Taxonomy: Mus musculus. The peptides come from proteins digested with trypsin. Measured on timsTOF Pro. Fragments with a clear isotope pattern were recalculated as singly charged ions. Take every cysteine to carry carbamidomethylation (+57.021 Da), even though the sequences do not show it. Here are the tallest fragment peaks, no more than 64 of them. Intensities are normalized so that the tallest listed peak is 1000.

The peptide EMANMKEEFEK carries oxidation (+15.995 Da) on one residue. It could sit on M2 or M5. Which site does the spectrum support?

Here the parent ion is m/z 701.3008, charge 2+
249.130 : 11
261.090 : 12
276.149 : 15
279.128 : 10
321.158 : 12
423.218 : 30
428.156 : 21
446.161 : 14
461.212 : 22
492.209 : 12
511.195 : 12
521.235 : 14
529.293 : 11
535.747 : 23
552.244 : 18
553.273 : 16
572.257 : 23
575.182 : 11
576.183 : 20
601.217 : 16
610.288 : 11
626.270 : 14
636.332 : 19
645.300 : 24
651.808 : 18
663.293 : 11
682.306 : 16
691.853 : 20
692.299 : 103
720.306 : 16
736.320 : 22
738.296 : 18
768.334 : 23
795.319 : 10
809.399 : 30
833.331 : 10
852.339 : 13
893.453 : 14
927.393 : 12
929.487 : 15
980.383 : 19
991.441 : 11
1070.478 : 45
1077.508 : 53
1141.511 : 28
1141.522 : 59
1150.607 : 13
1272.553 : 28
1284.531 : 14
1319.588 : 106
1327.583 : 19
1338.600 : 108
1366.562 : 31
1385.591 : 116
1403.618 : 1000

The site is M5: EMANM[Oxidation]KEEFEK. M5 accounts for y8++ at 535.747, y8 at 1070.478 and y9 at 1141.522, which M2 cannot do.

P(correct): 0.99
Labelled peaks: [(261.09, "b2"), (423.22, "y3"), (428.16, "b4-H2O"), (535.75, "y8++"), (576.18, "b5-NH3"), (663.29, "y5-H2O"), (692.30, "prec-H2O++"), (809.40, "y6"), (1070.48, "y8"), (1141.52, "y9"), (1272.55, "y10")]